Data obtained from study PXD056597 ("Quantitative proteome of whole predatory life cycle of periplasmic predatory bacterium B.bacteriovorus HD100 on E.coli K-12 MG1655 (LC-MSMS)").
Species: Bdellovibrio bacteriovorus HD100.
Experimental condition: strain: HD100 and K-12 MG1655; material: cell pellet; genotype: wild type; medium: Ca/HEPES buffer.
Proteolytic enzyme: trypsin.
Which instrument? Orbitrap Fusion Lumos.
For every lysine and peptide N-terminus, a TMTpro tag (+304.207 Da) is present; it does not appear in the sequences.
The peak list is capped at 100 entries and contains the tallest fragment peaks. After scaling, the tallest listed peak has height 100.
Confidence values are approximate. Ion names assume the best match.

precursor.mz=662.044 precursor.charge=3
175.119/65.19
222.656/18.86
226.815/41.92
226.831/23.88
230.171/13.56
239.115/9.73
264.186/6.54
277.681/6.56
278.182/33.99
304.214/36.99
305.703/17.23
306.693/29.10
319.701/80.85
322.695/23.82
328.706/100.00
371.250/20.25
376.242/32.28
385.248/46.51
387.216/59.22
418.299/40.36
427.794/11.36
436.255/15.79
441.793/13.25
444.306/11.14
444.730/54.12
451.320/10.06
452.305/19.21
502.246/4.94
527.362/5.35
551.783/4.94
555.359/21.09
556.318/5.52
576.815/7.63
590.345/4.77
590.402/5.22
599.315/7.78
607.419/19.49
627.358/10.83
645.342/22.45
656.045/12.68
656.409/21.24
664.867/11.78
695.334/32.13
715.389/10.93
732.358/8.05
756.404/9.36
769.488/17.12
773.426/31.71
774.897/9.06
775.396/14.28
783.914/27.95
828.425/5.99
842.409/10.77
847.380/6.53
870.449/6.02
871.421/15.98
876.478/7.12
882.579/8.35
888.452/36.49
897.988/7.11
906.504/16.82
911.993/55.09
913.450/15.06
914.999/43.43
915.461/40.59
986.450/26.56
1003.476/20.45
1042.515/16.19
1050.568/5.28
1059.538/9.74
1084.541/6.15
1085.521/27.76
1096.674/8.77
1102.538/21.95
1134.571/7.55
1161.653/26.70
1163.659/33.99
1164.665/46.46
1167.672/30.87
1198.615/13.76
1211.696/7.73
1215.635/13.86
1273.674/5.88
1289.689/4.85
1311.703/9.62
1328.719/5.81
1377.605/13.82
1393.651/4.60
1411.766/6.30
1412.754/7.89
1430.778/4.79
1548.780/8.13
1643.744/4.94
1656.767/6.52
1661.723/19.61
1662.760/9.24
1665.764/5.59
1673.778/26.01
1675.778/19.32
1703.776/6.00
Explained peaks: y(1)+ = 175.119; y(3)+ = 444.306; y(3)++ = 222.656; y(5)++ = 322.695; y(6)+ = 773.426; y(6)++ = 387.216; y(7)+ = 888.452; y(7)++ = 444.730; y(8)+ = 1003.476; y(8)++ = 502.246; y(9)+ = 1102.538; y(9)++ = 551.783; y(10)+ = 1215.635; y(11)+ = 1328.719; y(11)++ = 664.867; y(12)++ = 715.389; y(13)++ = 783.914; b(1)+ = 418.299; b(2)+ = 555.359; b(2)++ = 278.182; b(3)+ = 656.409; b(3)++ = 328.706; b(4)+ = 769.488; b(4)++ = 385.248; b(5)+ = 882.579; b(5)++ = 441.793; b(7)+ = 1096.674; b(8)+ = 1211.696; b(10)+ = 1411.766; y(4)-NH3+ = 556.318; y(5)-NH3+ = 627.358; y(6)-NH3+ = 756.404; y(7)-H2O+ = 870.449; y(7)-NH3+ = 871.421; y(8)-NH3+ = 986.450; y(9)-H2O+ = 1084.541; y(9)-NH3+ = 1085.521; y(10)-NH3+ = 1198.615; y(10)-H2O++ = 599.315; y(11)-NH3+ = 1311.703; y(12)-NH3+ = 1412.754; y(13)-NH3++ = 775.396; b(3)-H2O++ = 319.701; b(4)-H2O++ = 376.242; a(2)+ = 527.362; parent-H2O+++ = 656.045; internal HT = 239.115
Matches:
#1 LHTLIVDDEAELRR	high
Mods: only the fixed ones | Monoisotopic mass: 1983.1074 Da | Share of listed intensity explained: 54% | Bonds covered: 12 of 13 | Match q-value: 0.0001 | Organism: Bdellovibrio bacteriovorus | Observed mass: 1983.110 Da
Likely also present: MSGDFFGSEDKR [z=3] - y(2)+ = 607.419; b(4)+ = 695.334; b(5)+ = 842.409; y(8)+ = 1289.689; b(10)+ = 1377.605